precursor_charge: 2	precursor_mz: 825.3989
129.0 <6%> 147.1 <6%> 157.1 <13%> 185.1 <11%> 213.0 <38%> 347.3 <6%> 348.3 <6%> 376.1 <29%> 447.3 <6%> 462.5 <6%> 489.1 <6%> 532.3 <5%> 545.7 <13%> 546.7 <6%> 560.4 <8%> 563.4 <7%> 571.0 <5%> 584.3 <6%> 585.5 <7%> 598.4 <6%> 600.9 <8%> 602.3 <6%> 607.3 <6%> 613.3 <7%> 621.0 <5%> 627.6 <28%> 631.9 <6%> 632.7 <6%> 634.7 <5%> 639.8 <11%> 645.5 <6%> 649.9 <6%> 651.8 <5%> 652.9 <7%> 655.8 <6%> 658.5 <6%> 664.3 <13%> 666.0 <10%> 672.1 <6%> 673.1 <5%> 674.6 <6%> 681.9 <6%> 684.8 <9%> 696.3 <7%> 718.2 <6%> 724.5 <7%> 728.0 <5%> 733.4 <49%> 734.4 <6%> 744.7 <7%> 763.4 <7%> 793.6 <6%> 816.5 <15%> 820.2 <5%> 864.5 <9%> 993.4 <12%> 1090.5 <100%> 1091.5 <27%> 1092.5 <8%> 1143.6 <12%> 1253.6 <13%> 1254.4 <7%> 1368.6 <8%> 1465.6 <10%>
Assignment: ALPDYPETVTTDAEK (0.99)
Modified residues: none
Formula: C72H112N16O28
Precursor mass error: +0.0 ppm
Intensity explained: 53%
Bond coverage: 10 of 14
Neutral mass: 1648.783 Da
Termini: one end was not made by the enzyme
Explained peaks: {"y1-18": 129.0, "y1": 147.1, "a2": 157.1, "b2": 185.1, "a5": 532.3, "y10^2+": 545.7, "y5": 563.4, "y11^2+": 627.6, "y6": 664.3, "y12^2+": 684.8, "y13^2+": 733.4, "y7": 763.4, "precursor-18^2+": 816.5, "y8": 864.5, "y9": 993.4, "y10": 1090.5, "y10 M+1": 1091.5, "y11": 1253.6, "y11 M+1": 1254.4, "y12": 1368.6, "y13": 1465.6}

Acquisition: Protease used: trypsin. The fragmentation method was HCD, and the measurements were made on Orbitrap Fusion. Fragments were measured at unit resolution, so match them within 0.5 m/z.